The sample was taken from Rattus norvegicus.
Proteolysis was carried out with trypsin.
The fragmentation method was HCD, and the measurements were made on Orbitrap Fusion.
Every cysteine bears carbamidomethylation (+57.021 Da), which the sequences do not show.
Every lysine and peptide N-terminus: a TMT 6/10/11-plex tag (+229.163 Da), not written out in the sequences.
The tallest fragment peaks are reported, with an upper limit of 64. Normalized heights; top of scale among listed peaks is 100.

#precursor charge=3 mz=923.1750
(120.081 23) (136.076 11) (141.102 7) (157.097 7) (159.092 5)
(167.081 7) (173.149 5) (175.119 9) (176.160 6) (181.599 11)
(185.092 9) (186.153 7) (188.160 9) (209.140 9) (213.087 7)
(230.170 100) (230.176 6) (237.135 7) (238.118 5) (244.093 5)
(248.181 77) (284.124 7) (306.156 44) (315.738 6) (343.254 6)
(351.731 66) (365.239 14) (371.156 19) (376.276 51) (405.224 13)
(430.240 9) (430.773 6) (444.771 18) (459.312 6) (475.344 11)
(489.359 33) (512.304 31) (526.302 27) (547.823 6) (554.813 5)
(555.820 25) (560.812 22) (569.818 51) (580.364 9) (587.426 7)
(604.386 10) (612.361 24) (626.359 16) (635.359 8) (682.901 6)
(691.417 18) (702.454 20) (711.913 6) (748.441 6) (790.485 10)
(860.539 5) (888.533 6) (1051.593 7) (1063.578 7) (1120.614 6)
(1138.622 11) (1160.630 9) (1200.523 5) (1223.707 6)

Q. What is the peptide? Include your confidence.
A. KDWYSILGADPSADVSDLK (99%)

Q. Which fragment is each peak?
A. 136.076 -> Y immonium, 157.097 -> internal PS-CO, 159.092 -> W immonium, 167.081 -> internal PS-H2O, 185.092 -> internal PS, 213.087 -> internal DP, 230.170 -> cleaved tag, 244.093 -> internal GAD, 284.124 -> internal ADP, 351.731 -> b2^2, 371.156 -> internal ADPS, 376.276 -> y1, 444.771 -> b3^2, 489.359 -> y2, 526.302 -> b4^2, 560.812 -> b5-H2O^2, 569.818 -> b5^2, 587.426 -> b1, 604.386 -> y3, 626.359 -> b6^2, 682.901 -> b7^2, 691.417 -> y4, 702.454 -> b2, 790.485 -> y5, 860.539 -> a3, 888.533 -> b3, 1051.593 -> b4, 1063.578 -> y8, 1120.614 -> b5-H2O, 1138.622 -> b5, 1160.630 -> y9